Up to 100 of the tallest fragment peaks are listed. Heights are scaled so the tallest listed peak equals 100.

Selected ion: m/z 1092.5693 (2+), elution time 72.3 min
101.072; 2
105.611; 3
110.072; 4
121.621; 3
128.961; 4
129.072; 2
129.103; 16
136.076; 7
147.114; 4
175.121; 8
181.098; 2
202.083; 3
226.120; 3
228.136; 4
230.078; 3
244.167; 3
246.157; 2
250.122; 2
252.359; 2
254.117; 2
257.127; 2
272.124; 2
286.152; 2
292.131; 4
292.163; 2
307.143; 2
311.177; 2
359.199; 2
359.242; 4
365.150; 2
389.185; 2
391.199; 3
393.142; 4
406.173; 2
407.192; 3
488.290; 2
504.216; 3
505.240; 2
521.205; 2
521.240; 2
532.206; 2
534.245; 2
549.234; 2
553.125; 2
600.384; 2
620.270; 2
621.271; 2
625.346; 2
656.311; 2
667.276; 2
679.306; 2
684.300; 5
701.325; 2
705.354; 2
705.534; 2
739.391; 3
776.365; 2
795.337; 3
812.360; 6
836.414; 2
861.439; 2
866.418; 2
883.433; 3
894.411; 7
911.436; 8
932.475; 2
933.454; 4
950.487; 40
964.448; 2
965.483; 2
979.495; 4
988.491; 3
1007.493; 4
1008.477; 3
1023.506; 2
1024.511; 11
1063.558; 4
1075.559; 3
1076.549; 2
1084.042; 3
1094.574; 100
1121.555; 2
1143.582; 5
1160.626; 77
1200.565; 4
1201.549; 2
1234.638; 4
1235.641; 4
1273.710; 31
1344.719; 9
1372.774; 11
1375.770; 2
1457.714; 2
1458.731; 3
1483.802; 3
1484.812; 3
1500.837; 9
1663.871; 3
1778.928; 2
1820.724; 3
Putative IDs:
* YKDNYQVLPIPNNHELAR | very high
Modified residues: none
Monoisotopic mass: 2183.1124 Da
Precursor error: +5.4 ppm
Matched intensity: 59%
Backbone bonds with an ion: 15 of 17
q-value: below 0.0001
Measured neutral mass: 2183.124 Da
Ion assignments:
m/z 101.072: Imm-Q
m/z 110.072: Imm-H
m/z 136.076: Imm-Y
m/z 175.121: y1
m/z 202.083: internal DN-CO
m/z 228.136: internal QV
m/z 230.078: internal DN
m/z 246.157: y2
m/z 292.131: internal YQ
m/z 292.163: b2
m/z 359.242: y3
m/z 389.185: b3-H2O
m/z 391.199: internal YQV
m/z 393.142: internal DNY
m/z 406.173: internal NYQ
m/z 407.192: b3
m/z 488.290: y4
m/z 504.216: b4-NH3
m/z 505.240: internal NYQV
m/z 521.205: internal DNYQ
m/z 521.240: b4
m/z 625.346: y5
m/z 656.311: a5
m/z 667.276: b5-NH3
m/z 684.300: b5
m/z 739.391: y6
m/z 795.337: b6-NH3
m/z 812.360: b6
m/z 836.414: y7-NH3
m/z 883.433: a7
m/z 894.411: b7-NH3
m/z 911.436: b7
m/z 932.475: y8-H2O
m/z 933.454: y8-NH3
m/z 950.487: y8
m/z 1007.493: b8-NH3
m/z 1024.511: b8
m/z 1063.558: y9
m/z 1084.042: precursor-NH3 2+
m/z 1121.555: b9
m/z 1143.582: y10-NH3
m/z 1160.626: y10
m/z 1234.638: b10
m/z 1235.641: b10 isotope
m/z 1273.710: y11
m/z 1372.774: y12
m/z 1483.802: y13-NH3
m/z 1484.812: y13-NH3 isotope
m/z 1500.837: y13
m/z 1663.871: y14

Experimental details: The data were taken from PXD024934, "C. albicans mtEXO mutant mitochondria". Sample origin: Candida albicans. Experimental condition: material: isolated mitochondria; extract: FASP trypsin digest. Cleaved with trypsin. The mass spectrometer used was LTQ Orbitrap Elite, with HCD as the fragmentation method.